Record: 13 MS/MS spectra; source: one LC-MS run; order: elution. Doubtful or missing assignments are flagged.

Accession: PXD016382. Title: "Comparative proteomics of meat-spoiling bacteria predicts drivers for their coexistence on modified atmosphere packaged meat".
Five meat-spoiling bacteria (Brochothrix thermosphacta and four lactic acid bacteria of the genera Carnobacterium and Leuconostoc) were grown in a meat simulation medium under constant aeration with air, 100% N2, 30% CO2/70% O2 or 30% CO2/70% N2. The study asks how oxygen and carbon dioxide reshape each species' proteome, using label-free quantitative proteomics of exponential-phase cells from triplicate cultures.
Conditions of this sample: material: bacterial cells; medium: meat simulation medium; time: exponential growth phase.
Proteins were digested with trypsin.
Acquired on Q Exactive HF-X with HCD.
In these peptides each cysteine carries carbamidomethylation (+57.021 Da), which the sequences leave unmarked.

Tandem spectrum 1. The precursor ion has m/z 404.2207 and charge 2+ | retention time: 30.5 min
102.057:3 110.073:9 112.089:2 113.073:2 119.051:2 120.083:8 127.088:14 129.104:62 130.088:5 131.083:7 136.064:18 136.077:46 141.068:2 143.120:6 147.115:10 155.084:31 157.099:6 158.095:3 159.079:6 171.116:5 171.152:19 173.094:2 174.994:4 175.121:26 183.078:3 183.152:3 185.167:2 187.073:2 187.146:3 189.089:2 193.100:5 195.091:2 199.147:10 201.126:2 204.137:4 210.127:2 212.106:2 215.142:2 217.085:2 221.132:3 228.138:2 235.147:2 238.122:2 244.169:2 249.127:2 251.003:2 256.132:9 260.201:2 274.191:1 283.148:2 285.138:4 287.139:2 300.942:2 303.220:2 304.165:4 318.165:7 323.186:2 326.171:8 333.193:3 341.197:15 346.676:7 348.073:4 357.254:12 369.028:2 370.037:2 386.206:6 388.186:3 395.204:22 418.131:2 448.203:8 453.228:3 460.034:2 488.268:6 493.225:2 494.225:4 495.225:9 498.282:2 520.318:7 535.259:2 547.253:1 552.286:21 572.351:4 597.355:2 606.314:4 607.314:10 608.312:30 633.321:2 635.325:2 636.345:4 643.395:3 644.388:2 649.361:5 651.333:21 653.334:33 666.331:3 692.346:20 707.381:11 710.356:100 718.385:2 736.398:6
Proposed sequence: ASEYPIK, confident
Error: +11.7 ppm
Explained intensity: 22%
Bond coverage: 6 of 6
What each peak is: 102.057 (Imm-E); 129.104 (y1-H2O); 130.088 (y1-NH3); 131.083 (a2); 136.077 (Imm-Y); 141.068 (b2-H2O); 147.115 (y1); 159.079 (b2); 260.201 (y2); 357.254 (y3); 520.318 (y4); 649.361 (y5); 718.385 (y6-H2O); 736.398 (y6)

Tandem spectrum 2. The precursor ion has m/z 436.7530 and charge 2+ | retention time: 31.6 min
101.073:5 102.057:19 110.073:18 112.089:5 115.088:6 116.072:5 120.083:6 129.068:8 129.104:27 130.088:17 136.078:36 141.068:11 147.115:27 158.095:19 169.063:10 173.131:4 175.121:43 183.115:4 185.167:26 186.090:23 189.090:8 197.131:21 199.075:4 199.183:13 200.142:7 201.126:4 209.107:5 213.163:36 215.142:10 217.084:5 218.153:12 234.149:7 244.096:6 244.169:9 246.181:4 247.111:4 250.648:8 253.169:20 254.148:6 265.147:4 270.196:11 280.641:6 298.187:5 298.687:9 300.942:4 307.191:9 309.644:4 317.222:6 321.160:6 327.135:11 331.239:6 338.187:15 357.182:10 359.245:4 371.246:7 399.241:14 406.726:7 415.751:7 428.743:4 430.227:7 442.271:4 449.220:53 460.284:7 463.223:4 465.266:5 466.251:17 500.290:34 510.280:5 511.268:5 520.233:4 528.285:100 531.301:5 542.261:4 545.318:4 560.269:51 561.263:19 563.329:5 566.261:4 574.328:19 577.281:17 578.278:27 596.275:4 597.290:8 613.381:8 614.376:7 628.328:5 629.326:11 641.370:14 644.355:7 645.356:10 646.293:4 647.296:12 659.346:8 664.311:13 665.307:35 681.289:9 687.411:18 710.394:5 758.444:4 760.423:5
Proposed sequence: ANINEIAK, probable
Error: +17.3 ppm
Explained intensity: 18%
Bond coverage: 6 of 7
What each peak is: 102.057 (Imm-E); 129.104 (y1-H2O); 130.088 (y1-NH3); 147.115 (y1); 158.095 (a2); 169.063 (b2-NH3); 186.090 (b2); 200.142 (y2-H2O); 201.126 (y2-NH3); 218.153 (y2); 331.239 (y3); 442.271 (y4-H2O); 460.284 (y4); 542.261 (b5); 574.328 (y5); 687.411 (y6)

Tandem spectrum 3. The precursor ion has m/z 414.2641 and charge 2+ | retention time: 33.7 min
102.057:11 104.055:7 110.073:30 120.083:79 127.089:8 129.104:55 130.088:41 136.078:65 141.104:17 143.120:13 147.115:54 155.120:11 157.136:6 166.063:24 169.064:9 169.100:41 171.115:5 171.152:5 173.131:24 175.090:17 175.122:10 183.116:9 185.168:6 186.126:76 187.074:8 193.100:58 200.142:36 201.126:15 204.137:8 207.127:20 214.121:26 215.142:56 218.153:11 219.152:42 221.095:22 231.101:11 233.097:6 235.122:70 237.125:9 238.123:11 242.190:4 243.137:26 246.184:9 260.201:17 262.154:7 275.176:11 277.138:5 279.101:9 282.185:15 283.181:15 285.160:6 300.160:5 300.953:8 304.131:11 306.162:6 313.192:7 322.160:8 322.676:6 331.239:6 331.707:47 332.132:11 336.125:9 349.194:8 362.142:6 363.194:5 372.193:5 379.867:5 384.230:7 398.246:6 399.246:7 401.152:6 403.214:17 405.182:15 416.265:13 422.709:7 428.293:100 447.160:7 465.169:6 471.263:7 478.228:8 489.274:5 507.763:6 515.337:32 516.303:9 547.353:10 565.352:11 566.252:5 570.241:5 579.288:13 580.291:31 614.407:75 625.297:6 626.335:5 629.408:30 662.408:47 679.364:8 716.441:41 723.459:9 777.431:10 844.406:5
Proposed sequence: NVVVIQR, probable
Error: +13.5 ppm
Explained intensity: 13%
Bond coverage: 4 of 6
What each peak is: 175.122 (y1); 186.126 (a2); 214.121 (b2); 313.192 (b3); 416.265 (y3); 515.337 (y4); 614.407 (y5)
Probable co-eluting peptide: IEGYDPHPAIK/3 at m/z 413.89, with 147.115 (y1); 243.137 (b2); 260.201 (y2); 300.160 (b3); 331.239 (y3); 428.293 (y4); 565.352 (y5); 662.408 (y6); 777.431 (y7)

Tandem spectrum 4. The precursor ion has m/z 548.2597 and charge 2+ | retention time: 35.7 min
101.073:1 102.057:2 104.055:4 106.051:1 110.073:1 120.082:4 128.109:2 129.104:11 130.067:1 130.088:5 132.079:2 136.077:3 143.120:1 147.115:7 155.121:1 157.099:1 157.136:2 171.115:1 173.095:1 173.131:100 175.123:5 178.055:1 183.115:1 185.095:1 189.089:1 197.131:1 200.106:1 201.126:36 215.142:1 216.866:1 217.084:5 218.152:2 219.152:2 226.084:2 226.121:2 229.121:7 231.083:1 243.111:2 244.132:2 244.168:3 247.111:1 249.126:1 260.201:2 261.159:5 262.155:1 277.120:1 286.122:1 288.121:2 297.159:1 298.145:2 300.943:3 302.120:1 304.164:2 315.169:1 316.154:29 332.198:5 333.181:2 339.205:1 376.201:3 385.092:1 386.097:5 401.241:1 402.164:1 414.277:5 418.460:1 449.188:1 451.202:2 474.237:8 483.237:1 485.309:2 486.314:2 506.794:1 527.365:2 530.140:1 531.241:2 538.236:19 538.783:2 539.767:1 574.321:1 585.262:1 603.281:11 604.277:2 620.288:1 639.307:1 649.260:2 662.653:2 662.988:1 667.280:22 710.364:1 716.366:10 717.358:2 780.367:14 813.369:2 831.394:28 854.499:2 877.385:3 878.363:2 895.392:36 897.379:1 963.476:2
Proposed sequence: SLDLESM[+15.9949]ER, confident
Error: +12.3 ppm
Explained intensity: 69%
Bond coverage: 7 of 8
What each peak is: 102.057 (Imm-E); 104.055 (Imm-M); 173.131 (a2); 175.123 (y1); 183.115 (b2-H2O); 189.089 (internal-ES-CO); 201.126 (b2); 217.084 (internal-ES); 229.121 (internal-LD); 298.145 (b3-H2O); 304.164 (y2); 316.154 (b3); 451.202 (y3); 474.237 (y4-CH4SO); 538.236 (y4); 603.281 (y5-CH4SO); 667.280 (y5); 716.366 (y6-CH4SO); 780.367 (y6); 831.394 (y7-CH4SO); 877.385 (y7-H2O); 878.363 (y7-NH3); 895.392 (y7)

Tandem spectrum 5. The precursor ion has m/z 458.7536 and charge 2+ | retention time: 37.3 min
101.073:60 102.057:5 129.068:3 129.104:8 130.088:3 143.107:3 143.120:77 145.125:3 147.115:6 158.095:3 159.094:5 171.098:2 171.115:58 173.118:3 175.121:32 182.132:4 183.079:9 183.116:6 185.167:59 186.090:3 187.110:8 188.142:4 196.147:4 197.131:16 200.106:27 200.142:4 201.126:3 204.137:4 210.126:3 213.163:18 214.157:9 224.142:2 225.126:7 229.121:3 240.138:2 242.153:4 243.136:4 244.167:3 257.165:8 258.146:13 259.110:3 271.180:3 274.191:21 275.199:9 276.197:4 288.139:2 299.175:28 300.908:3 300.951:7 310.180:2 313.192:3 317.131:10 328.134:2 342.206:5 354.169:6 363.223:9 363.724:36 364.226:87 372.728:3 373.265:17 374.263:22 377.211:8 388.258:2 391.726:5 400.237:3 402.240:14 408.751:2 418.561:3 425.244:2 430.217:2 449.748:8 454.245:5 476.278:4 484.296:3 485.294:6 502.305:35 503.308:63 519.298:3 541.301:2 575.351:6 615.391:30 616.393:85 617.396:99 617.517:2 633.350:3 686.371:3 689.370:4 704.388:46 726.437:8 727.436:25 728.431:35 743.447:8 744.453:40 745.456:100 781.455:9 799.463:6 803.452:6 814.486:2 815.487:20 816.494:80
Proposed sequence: QVTWPTGK, probable
Error: +12.2 ppm
Explained intensity: 8%
Bond coverage: 4 of 7
What each peak is: 101.073 (a1); 129.104 (y1-H2O); 130.088 (y1-NH3); 147.115 (y1); 159.094 (Imm-W); 187.110 (y2-NH3); 200.142 (a2); 204.137 (y2); 210.126 (b2-H2O); 402.240 (y4); 449.748 (parent-H2O++); 689.370 (y6)

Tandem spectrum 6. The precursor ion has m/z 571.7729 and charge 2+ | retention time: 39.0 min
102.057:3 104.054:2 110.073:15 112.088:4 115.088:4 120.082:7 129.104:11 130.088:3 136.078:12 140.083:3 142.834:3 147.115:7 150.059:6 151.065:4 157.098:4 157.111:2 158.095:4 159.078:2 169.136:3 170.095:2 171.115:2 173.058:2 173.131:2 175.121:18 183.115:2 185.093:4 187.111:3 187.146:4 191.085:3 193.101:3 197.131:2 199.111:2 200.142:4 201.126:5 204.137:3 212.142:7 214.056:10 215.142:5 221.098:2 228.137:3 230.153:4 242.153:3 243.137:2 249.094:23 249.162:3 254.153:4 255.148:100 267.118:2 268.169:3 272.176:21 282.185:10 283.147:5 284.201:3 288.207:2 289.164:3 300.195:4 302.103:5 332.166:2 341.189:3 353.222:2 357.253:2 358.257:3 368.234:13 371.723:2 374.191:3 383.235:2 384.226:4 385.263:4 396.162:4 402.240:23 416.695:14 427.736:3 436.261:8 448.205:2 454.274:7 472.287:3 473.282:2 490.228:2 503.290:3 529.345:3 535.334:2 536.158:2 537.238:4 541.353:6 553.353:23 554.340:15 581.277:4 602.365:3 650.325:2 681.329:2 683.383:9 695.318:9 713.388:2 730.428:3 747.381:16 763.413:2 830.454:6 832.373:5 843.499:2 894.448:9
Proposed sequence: TM[+15.9949]FPLGGM[+15.9949]EK, probable
Error: +14.4 ppm
Explained intensity: 19%
Bond coverage: 5 of 9
What each peak is: 102.057 (Imm-E); 104.054 (Imm-M); 120.082 (Imm-F); 129.104 (y1-H2O); 130.088 (y1-NH3); 147.115 (y1); 185.093 (b2-CH4SO); 221.098 (a2); 249.094 (b2); 332.166 (b3-CH4SO); 374.191 (y7++); 396.162 (b3); 537.238 (y5); 650.325 (y6); 683.383 (y7-CH4SO); 747.381 (y7); 830.454 (y8-CH4SO); 894.448 (y8)

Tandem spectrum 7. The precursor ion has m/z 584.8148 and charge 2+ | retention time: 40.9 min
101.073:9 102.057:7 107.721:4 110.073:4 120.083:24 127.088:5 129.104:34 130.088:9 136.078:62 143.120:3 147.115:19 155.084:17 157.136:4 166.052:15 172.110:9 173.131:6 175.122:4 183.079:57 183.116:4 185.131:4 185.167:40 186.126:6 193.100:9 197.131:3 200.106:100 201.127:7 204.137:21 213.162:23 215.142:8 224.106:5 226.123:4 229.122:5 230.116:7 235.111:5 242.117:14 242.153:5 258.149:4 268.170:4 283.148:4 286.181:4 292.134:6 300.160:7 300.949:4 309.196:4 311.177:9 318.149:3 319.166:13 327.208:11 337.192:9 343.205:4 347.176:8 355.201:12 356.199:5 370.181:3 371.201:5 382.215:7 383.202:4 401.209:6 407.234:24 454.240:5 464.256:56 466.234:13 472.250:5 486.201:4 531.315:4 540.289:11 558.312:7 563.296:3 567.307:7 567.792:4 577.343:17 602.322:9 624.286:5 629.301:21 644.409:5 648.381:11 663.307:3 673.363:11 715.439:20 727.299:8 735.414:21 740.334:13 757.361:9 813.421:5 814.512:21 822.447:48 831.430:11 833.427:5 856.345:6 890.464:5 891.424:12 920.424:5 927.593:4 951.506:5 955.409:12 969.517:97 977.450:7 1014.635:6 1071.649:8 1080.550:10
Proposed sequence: AQFSSAIGPYK, probable
Error: +19.3 ppm
Explained intensity: 54%
Bond coverage: 8 of 10
What each peak is: 101.073 (Imm-Q); 120.083 (Imm-F); 127.088 (internal-GP-CO); 129.104 (y1-H2O); 130.088 (y1-NH3); 136.078 (Imm-Y); 147.115 (y1); 155.084 (internal-GP); 157.136 (internal-AI-CO); 172.110 (a2); 183.079 (b2-NH3); 185.131 (internal-AI); 200.106 (b2); 235.111 (internal-FS); 242.153 (internal-AIG); 268.170 (internal-IGP); 318.149 (internal-GPY); 347.176 (b3); 407.234 (y3); 464.256 (y4); 540.289 (y10-H2O++); 577.343 (y5); 648.381 (y6); 735.414 (y7); 822.447 (y8); 951.506 (y9-H2O); 969.517 (y9); 1080.550 (y10-NH3)
Probable co-eluting peptide: KSGISEATGYQYFDGK/3 at m/z 584.29, with 204.137 (y2); 319.166 (y3); 466.234 (y4); 602.322 (b6); 629.301 (y5); 673.363 (b7); 757.361 (y6); 831.430 (b9); 920.424 (y7); 977.450 (y8)

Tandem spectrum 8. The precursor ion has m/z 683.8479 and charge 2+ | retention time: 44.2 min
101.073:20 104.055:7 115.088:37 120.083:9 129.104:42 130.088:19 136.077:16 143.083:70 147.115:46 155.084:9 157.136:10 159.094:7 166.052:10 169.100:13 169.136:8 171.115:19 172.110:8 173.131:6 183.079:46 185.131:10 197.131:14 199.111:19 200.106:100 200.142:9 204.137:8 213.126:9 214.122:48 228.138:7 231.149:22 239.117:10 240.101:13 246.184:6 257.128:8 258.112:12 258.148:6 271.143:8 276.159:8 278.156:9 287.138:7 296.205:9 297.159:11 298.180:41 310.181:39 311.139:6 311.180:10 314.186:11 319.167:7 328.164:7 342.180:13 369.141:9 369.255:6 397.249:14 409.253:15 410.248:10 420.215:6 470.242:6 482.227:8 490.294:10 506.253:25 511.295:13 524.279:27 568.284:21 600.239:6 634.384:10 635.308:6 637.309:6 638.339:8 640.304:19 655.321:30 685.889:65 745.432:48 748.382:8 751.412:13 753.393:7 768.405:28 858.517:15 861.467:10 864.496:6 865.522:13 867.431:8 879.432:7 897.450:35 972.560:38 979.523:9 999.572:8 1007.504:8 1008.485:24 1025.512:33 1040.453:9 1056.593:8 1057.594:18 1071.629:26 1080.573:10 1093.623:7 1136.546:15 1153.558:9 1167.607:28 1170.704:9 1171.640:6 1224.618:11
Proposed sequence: AAAQQELMDVYK, confident
Error: +15.6 ppm
Explained intensity: 38%
Bond coverage: 10 of 11
What each peak is: 101.073 (Imm-Q); 104.055 (Imm-M); 115.088 (a2); 129.104 (y1-H2O); 130.088 (y1-NH3); 136.077 (Imm-Y); 143.083 (b2); 147.115 (y1); 214.122 (b3); 271.143 (internal-AAQ); 310.181 (y2); 314.186 (a4); 328.164 (internal-AQQ); 342.180 (b4); 409.253 (y3); 470.242 (b5); 524.279 (y4); 568.284 (y9-H2O++); 637.309 (y5-H2O); 655.321 (y5); 768.405 (y6); 879.432 (y7-H2O); 897.450 (y7); 1007.504 (y8-H2O); 1008.485 (y8-NH3); 1025.512 (y8); 1136.546 (y9-NH3); 1224.618 (y10)
Probable co-eluting peptide: AQSTDINFTIEK/2 at m/z 683.86, with 200.106 (b2); 276.159 (y2); 287.138 (b3); 490.294 (y4); 751.412 (y6); 864.496 (y7); 979.523 (y8); 1080.573 (y9); 1167.607 (y10)

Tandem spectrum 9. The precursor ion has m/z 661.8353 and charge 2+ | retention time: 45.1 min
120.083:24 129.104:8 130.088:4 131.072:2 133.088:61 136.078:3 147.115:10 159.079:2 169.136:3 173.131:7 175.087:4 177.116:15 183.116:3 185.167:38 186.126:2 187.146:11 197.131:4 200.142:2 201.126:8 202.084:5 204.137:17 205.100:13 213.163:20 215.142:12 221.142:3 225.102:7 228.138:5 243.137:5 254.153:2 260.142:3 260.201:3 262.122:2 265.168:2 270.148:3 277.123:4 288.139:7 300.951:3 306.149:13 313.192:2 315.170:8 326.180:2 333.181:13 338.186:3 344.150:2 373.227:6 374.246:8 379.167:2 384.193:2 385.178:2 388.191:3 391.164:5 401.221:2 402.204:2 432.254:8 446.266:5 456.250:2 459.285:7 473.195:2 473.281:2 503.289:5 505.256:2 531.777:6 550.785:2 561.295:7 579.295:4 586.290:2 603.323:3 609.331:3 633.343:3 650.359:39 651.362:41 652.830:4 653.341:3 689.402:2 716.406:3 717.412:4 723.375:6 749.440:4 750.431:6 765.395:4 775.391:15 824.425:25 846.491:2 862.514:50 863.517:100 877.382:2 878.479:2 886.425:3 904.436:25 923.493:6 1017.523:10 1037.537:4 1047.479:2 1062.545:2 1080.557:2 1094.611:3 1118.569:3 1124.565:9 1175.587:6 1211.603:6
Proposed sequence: FGTLEDVEVEGK, confident
Error: +12.0 ppm
Explained intensity: 25%
Bond coverage: 10 of 11
What each peak is: 120.083 (Imm-F); 129.104 (y1-H2O); 130.088 (y1-NH3); 147.115 (y1); 186.126 (y2-H2O); 204.137 (y2); 205.100 (b2); 288.139 (b3-H2O); 306.149 (b3); 315.170 (y3-H2O); 333.181 (y3); 344.150 (internal-EDV); 401.221 (b4-H2O); 432.254 (y4); 473.195 (internal-EDVE); 550.785 (y10-H2O++); 561.295 (y5); 579.295 (y11-H2O++); 652.830 (parent-H2O++); 775.391 (y7); 886.425 (y8-H2O); 904.436 (y8); 1017.523 (y9); 1118.569 (y10); 1175.587 (y11)

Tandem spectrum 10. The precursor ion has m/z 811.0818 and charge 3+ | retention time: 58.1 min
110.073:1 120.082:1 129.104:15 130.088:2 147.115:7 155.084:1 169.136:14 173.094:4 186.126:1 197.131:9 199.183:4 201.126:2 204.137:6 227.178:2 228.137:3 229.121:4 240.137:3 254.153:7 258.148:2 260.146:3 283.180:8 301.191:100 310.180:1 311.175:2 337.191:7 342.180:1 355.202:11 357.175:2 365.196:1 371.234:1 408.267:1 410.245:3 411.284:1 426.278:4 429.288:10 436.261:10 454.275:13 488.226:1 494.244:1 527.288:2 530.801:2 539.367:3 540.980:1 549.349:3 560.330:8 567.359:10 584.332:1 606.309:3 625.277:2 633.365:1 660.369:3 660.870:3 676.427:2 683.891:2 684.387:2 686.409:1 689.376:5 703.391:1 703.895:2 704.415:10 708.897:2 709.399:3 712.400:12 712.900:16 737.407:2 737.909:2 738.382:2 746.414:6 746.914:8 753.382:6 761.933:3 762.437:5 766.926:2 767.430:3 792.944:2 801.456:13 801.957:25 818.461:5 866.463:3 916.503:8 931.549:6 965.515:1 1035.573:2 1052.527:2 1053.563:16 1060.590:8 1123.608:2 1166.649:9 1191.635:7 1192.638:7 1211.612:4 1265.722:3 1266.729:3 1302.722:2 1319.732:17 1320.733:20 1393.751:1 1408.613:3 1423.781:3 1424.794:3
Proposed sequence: IDVSSGGFTDKIPSFEDYIAAAK, possible
What each peak is: 120.082 (Imm-F); 129.104 (y1-H2O); 130.088 (y1-NH3); 147.115 (y1); 201.126 (a2); 229.121 (b2); 310.180 (b3-H2O); 606.309 (y11++); 1052.527 (y20++); 1211.612 (y11)

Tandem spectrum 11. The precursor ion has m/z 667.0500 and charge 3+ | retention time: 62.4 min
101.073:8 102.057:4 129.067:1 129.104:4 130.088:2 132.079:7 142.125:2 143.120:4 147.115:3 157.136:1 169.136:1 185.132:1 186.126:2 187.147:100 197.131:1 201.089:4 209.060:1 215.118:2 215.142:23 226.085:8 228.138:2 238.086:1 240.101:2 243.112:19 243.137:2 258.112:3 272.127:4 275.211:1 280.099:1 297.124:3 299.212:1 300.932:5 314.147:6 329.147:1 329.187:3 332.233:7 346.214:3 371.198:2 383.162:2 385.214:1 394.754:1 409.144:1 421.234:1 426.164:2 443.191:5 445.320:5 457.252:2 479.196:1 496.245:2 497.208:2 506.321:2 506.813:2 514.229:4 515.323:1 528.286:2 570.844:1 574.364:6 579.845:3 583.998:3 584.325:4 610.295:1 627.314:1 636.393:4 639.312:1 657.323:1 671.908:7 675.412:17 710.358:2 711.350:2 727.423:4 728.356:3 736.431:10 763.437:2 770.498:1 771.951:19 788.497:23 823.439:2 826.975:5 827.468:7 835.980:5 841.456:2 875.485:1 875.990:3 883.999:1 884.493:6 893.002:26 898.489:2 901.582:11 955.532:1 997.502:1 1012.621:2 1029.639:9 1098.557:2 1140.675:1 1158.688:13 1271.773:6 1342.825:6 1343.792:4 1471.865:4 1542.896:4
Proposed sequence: TLNQAEALEQILTELGKK, confident
Error: +14.2 ppm
Explained intensity: 83%
Bond coverage: 16 of 17
What each peak is: 101.073 (Imm-Q); 102.057 (Imm-E); 129.104 (y1-H2O); 130.088 (y1-NH3); 147.115 (y1); 157.136 (internal-AL-CO); 185.132 (internal-AL); 186.126 (internal-GK); 187.147 (a2); 197.131 (b2-H2O); 201.089 (internal-AE); 215.118 (internal-NQ-CO); 215.142 (b2); 228.138 (internal-LN); 240.101 (internal-EQ-H2O); 243.112 (internal-NQ); 243.137 (internal-LE); 258.112 (internal-EQ); 272.127 (internal-AEA); 275.211 (y2); 299.212 (internal-LGK); 314.147 (internal-NQA); 329.147 (internal-QAE); 329.187 (b3); 332.233 (y3); 371.198 (internal-LEQ); 385.214 (internal-AEAL); 394.754 (y7++); 443.191 (internal-NQAE); 445.320 (y4); 506.321 (y9-H2O++); 506.813 (y9-NH3++); 515.323 (y9++); 528.286 (b5); 570.844 (y10-H2O++); 574.364 (y5); 579.845 (y10++); 636.393 (y11++); 639.312 (b6-H2O); 657.323 (b6); 671.908 (y12++); 675.412 (y6); 710.358 (b7-H2O); 727.423 (y13-H2O++); 736.431 (y13++); 763.437 (y14-NH3++); 771.951 (y14++); 788.497 (y7); 823.439 (b8-H2O); 826.975 (y15-H2O++); 827.468 (y15-NH3++); 835.980 (y15++); 841.456 (b8); 883.999 (y16-H2O++); 884.493 (y16-NH3++); 893.002 (y16++); 901.582 (y8); 1012.621 (y9-NH3); 1029.639 (y9); 1098.557 (b10); 1140.675 (y10-H2O); 1158.688 (y10); 1271.773 (y11); 1471.865 (y13); 1542.896 (y14)

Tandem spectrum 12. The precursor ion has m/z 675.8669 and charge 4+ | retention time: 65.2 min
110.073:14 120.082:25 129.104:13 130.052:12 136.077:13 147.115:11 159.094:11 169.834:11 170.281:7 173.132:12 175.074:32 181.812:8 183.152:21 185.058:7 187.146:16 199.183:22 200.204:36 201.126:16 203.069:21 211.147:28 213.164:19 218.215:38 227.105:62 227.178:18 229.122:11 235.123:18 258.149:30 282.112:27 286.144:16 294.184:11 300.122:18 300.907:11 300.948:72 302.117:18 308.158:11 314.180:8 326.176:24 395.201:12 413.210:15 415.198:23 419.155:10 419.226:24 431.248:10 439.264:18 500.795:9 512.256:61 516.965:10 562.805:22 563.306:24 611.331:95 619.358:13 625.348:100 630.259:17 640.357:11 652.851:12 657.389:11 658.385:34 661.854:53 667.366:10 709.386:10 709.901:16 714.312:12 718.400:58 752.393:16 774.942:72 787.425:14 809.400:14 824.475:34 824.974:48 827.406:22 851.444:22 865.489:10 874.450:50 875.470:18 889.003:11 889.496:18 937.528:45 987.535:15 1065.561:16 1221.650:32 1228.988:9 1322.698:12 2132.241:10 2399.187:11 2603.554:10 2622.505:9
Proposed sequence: DSPLWDLPEVLITPHISGVAEHFK, confident
Error: +15.8 ppm
Explained intensity: 70%
Bond coverage: 18 of 23
What each peak is: 110.073 (Imm-H); 120.082 (Imm-F); 129.104 (y1-H2O); 147.115 (y1); 159.094 (Imm-W); 173.132 (internal-IS-CO); 175.074 (a2); 183.152 (internal-PL-CO); 185.058 (b2-H2O); 199.183 (internal-LI-CO); 201.126 (internal-IS); 203.069 (b2); 211.147 (internal-PL); 213.164 (internal-VL); 227.105 (internal-PE); 227.178 (internal-LI); 229.122 (internal-DL); 235.123 (internal-PH); 258.149 (internal-ISG); 282.112 (b3-H2O); 294.184 (y2); 300.122 (b3); 302.117 (internal-WD); 326.176 (internal-DLP); 395.201 (b4-H2O); 413.210 (b4); 431.248 (y3); 439.264 (internal-LPEV); 512.256 (internal-PLWD); 516.965 (y14+++); 562.805 (y10++); 563.306 (y10++ isotope); 611.331 (y11++); 625.348 (y17+++); 652.851 (y12-H2O++); 661.854 (y12++); 709.386 (y13-H2O++); 714.312 (b6); 718.400 (y13++); 774.942 (y14++); 787.425 (y7); 809.400 (b7-H2O); 824.475 (y15++); 824.974 (y15++ isotope); 827.406 (b7); 874.450 (y8); 889.003 (y16++); 937.528 (y17++); 987.535 (y9); 1221.650 (y11); 1322.698 (y12)

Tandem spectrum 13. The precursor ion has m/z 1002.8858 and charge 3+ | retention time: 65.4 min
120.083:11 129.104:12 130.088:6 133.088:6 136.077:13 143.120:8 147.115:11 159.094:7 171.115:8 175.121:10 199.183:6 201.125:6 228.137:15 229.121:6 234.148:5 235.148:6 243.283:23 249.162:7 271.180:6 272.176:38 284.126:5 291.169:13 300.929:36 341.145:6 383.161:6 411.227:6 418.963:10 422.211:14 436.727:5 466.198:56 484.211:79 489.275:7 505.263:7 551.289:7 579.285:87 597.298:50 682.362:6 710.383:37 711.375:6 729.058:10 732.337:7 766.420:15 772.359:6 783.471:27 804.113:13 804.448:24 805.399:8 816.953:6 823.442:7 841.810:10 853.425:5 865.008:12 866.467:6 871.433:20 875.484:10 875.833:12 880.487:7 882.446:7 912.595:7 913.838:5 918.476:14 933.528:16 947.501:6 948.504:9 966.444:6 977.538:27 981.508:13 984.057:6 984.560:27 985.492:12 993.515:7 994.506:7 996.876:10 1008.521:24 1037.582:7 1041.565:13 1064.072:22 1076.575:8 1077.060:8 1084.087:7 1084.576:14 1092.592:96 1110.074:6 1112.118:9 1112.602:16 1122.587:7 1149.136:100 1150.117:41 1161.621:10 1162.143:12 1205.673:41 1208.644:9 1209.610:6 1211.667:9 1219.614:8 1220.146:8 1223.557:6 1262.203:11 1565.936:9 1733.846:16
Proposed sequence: [-17.0265]-QGVDTLILGCTHYPLLRPIIQNVMGSK, confident
Error: +17.5 ppm
Explained intensity: 50%
Bond coverage: 15 of 26
What each peak is: 129.104 (y1-H2O); 130.088 (y1-NH3); 136.077 (Imm-Y); 143.120 (internal-LG-CO); 147.115 (y1); 171.115 (internal-LG); 234.148 (y2); 291.169 (y3); 383.161 (b4); 422.211 (y4); 466.198 (b5-H2O); 484.211 (b5); 579.285 (b6-H2O); 597.298 (b6); 710.383 (b7); 783.471 (y14++); 865.008 (y15++); 880.487 (b9); 913.838 (y24+++); 933.528 (y16++); 984.057 (y17++); 996.876 (parent-H2O+++); 1064.072 (y18++); 1084.087 (y19-NH3++); 1092.592 (y19++); 1149.136 (y20++); 1205.673 (y21++); 1262.203 (y22++); 1565.936 (y14)